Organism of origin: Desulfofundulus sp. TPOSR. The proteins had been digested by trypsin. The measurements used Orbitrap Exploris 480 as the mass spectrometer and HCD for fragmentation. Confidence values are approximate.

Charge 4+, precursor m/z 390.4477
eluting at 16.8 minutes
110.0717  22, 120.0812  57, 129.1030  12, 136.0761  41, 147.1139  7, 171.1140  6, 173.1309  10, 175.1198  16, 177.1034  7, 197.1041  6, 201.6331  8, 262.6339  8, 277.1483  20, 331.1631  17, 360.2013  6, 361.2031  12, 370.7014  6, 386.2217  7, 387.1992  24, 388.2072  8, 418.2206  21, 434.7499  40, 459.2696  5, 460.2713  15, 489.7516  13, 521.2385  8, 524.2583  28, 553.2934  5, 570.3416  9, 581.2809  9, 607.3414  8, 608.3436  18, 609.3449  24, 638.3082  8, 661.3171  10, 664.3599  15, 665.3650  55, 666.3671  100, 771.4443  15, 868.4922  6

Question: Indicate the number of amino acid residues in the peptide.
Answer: Number of residues: 13.

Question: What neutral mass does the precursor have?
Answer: The m/z less the proton mass (1.00728), all multiplied by 4, is 1557.762 Da.

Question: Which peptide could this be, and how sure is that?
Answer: GRFGYGFIHHPDR 0.99

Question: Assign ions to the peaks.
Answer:
* 120.08 = F immonium
* 136.08 = Y immonium
* 524.26 = y4
* 387.20 = y3
* 110.07 = H immonium
* 418.22 = b4
* 331.16 = y5++
* 175.12 = y1
* 489.75 = y8++
* 361.20 = b3
* 661.32 = y5
* 581.28 = b5
* 262.63 = y4++
* 638.31 = b6
* 197.10 = b2-NH3
* 553.29 = a5

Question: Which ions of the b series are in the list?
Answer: b3, b4, b5 and b6.